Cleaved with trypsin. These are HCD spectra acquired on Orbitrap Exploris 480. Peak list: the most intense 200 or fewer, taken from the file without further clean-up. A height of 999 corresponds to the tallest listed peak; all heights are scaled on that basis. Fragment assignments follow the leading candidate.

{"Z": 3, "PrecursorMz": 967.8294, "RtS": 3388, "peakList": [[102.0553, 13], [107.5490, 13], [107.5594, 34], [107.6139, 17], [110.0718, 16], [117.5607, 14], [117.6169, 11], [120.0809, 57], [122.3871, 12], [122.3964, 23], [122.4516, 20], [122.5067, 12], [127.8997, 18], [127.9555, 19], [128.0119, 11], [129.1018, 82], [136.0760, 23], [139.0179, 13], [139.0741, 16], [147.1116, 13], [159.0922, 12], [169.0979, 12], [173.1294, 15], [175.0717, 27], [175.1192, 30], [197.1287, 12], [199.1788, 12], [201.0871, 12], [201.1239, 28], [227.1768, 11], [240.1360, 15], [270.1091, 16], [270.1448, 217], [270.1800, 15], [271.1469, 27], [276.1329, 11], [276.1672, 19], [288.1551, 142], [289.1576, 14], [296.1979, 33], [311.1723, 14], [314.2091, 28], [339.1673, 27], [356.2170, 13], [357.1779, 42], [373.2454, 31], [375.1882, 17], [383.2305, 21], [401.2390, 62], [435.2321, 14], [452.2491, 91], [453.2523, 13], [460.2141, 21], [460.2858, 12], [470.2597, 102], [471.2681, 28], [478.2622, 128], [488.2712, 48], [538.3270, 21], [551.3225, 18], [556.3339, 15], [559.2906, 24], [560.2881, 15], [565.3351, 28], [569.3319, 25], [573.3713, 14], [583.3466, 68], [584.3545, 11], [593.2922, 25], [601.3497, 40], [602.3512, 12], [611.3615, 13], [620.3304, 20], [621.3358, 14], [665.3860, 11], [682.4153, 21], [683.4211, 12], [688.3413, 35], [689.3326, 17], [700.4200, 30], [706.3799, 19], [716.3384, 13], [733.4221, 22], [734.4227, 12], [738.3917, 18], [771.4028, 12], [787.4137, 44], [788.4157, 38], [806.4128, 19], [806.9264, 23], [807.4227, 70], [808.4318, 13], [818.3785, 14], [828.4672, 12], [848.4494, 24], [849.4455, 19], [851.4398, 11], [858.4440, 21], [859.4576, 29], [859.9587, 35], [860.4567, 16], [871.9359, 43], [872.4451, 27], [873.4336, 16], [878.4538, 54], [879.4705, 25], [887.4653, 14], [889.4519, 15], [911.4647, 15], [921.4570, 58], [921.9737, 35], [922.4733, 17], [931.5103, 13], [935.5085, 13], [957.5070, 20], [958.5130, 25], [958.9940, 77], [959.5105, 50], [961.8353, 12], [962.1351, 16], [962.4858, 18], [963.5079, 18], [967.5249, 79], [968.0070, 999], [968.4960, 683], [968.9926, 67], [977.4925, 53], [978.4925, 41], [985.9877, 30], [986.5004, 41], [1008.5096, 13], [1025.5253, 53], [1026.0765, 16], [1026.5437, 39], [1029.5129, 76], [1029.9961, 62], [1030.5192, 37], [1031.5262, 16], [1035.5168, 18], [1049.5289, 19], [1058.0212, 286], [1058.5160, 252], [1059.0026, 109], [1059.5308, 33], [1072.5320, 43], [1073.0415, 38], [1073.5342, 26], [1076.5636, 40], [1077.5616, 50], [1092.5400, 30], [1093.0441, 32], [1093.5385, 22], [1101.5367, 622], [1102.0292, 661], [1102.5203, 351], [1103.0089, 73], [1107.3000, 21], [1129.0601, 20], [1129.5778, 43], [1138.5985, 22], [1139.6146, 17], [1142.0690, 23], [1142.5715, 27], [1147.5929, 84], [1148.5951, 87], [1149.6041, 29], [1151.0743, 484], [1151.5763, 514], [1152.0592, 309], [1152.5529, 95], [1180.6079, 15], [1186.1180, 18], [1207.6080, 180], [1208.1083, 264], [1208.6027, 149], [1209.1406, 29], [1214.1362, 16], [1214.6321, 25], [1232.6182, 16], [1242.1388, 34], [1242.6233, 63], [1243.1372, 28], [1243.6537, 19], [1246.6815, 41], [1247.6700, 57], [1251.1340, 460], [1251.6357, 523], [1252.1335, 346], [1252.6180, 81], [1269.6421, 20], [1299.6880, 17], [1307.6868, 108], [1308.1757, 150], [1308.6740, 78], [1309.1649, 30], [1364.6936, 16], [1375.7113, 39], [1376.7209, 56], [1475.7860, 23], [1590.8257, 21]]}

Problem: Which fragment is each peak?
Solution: 175.12 y1 +R, 276.17 y2 +T, 478.26 y4 +TT, 593.29 y5 +D, 706.38 y6 +L, 807.42 y7 +T, 878.45 y8 +A, 1025.53 y9 +F, 1138.60 y10 +L, 1269.64 y11 +M, 806.41 y14++ +ARD, 871.94 y15++ +M, 921.46 y16++ +V, 985.99 y17++ +E, 1029.51 y18++ +S, 1058.02 y19++ +G, 1101.54 y20++ +S, 1151.07 y21++ +V, 1207.61 y22++ +L, 1251.13 y23++ +S, 1307.69 y24++ +L, 175.07 b2 +SS, 288.16 b3 +L, 401.24 b4 +L, 488.27 b5 +S, 601.35 b6 +L, 700.42 b7 +V, 931.51 b10 +SGS, 1008.51 y9-NH3, 1252.62 y11-NH3, 977.49 y17-NH3++, 1092.54 y20-H2O++, 1142.07 y21-H2O++, 1242.14 y23-H2O++, 1242.62 y23-NH3++, 270.14 b3-H2O, 383.23 b4-H2O, 470.26 b5-H2O, 583.35 b6-H2O, 682.42 b7-H2O, 873.43 b17-H2O++, 373.25 a4, 961.84 prec-H2O+++, 962.14 prec-NH3+++, 173.13 SL-CO internal, 199.18 LL-CO internal, 201.12 SL internal, 227.18 LL internal, 296.20 SLL-H2O internal, 314.21 SLL internal, 102.06 Imm-E, 120.08 Imm-F, 271.15 b3-H2O isotope, 289.16 b3 isotope, 584.35 b6-H2O isotope, 602.35 b6 isotope, 683.42 b7-H2O isotope, 808.43 y7 isotope, 872.45 y15++ isotope, 1058.52 y19++ isotope, 1093.04 y20-H2O++ isotope, 1093.54 y20-H2O++ 2nd isotope, 1102.03 y20++ isotope, 1142.57 y21-H2O++ isotope, 1151.58 y21++ isotope, 1208.11 y22++ isotope, 1208.60 y22++ 2nd isotope, 1251.64 y23++ isotope, 1252.13 y23++ 2nd isotope

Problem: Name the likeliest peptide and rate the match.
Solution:
#1 SSLLSLVSGSEVMARDMLFATLDTTTR | firm, 99%

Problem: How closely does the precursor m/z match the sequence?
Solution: Taking 967.8281 as the calculated m/z, the error equals +1.4 ppm.

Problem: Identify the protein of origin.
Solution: GTPase HflX (hflX, B2UPE7), residues 225 to 251.

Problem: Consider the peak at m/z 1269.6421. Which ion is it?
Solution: Ion: y11. m/z: 1269.6421. Corresponds to the last 11 residues (MLFATLDTTTR), charge 1+.

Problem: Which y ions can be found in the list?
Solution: y1, y2, y4, y5, y6, y7, y8, y9, y10, y11, y14, y15, y16, y17, y18, y19, y20, y21, y22, y23 and y24.